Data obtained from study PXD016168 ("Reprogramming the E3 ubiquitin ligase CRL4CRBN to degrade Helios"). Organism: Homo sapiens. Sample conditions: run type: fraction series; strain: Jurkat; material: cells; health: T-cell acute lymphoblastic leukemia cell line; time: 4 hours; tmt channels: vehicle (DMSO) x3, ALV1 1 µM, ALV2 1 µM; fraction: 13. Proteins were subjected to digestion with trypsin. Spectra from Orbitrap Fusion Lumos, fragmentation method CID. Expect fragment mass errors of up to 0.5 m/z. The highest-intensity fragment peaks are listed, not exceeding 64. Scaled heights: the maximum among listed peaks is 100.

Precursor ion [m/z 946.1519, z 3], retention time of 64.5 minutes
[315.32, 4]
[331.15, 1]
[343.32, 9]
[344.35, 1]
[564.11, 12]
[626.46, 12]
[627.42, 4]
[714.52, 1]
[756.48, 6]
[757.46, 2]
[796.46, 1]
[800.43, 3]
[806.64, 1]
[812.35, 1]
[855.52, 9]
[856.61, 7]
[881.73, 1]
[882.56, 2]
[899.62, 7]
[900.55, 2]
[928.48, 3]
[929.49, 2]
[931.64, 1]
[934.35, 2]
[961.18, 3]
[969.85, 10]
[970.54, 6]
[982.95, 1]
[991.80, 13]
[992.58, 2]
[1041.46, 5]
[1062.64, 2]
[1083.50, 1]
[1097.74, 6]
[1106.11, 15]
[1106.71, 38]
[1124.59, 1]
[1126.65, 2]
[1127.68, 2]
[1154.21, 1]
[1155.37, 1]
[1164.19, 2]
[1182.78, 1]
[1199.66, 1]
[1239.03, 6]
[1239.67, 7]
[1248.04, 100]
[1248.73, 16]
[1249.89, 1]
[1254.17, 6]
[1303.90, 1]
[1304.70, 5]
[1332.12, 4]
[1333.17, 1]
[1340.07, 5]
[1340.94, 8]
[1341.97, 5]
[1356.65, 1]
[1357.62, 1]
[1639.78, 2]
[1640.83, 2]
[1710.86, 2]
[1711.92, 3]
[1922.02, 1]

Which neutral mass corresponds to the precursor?
2835.434 Da; that is (m/z − 1.00728) times 3.

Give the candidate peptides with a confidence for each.
1) [TMT6plex]-LPADSSVPQTGAANGDRDVPQAEVGR	almost certain

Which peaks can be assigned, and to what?
m/z 315.32: a1+
m/z 343.32: b1+
m/z 564.11: y10++
m/z 626.46: b4+
m/z 627.42: b4+ isotope
m/z 756.48: y7+
m/z 757.46: y7+ isotope
m/z 800.43: b6+
m/z 855.52: y8+
m/z 899.62: b7+
m/z 900.55: b7+ isotope
m/z 934.35: b17++
m/z 969.85: y19++
m/z 970.54: y9+
m/z 991.80: b18++
m/z 1106.11: y22++
m/z 1126.65: y10+
m/z 1127.68: y10+ isotope
m/z 1248.04: y25++

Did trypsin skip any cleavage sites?
1 missed, following R17.

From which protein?
EP300-interacting inhibitor of differentiation 2 (EID2, Q8N6I1), residues 4 to 29.

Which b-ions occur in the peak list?
b1, b4, b6, b7, b17 and b18.

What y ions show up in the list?
y7, y8, y9, y10, y19, y22 and y25.